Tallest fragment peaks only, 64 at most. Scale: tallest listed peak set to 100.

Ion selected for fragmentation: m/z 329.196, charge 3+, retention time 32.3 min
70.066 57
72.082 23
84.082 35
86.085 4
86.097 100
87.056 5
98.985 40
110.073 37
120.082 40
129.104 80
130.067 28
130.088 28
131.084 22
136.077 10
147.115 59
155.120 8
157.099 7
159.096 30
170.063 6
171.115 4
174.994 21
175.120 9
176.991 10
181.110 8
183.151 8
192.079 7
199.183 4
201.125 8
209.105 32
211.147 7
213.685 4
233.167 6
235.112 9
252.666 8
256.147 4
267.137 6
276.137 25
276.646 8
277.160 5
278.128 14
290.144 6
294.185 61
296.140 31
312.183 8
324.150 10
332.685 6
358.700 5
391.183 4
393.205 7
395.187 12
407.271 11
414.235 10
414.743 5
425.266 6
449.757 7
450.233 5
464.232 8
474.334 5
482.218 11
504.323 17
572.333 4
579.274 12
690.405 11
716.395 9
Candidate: GVLGSFIHR (0.65) or none of these (0.35)
Ions assigned: 175.120 (y(1) +R), 312.183 (y(2) +H), 425.266 (y(3) +I), 572.333 (y(4) +F), 716.395 (y(6) +GS), 358.700 (y(6)^2), 157.099 (b(2) +GV), 414.235 (b(5) +LGS), 129.104 (a(2)), 72.082 (V immonium), 86.097 (L/I immonium), 110.073 (H immonium), 120.082 (F immonium)

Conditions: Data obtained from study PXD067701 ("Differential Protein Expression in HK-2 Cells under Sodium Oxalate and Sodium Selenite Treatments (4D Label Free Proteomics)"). The sample was obtained from Homo sapiens. Conditions of this sample: strain: HK-2; material: cells. For digestion, trypsin was used. Measured on Q Exactive (HCD).